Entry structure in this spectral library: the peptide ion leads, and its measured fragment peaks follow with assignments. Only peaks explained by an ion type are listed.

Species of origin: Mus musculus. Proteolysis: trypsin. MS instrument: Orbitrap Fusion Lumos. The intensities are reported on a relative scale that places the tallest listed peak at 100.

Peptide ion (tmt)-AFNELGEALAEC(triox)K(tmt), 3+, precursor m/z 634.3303
- 102.06 6 Imm-E
- 120.08 4 Imm-F
- 157.13 4 internal AL-CO
- 185.13 3 internal AL
- 187.07 12 internal GE
- 230.17 21 intact tag
- 258.11 3 internal GEA
- 301.21 4 b1
- 376.28 100 y1
- 448.28 4 b2
- 509.26 3 y2-H2O
- 527.27 14 y2
- 562.32 9 b3
- 638.30 10 y3-H2O
- 663.37 5 a4
- 691.36 51 b4
- 727.35 9 y4
- 804.45 20 b5
- 840.43 3 y5
- 861.47 20 b6
- 962.52 4 a7
- 990.51 19 b7
- 1061.55 19 b8
Posterior probability: 0.90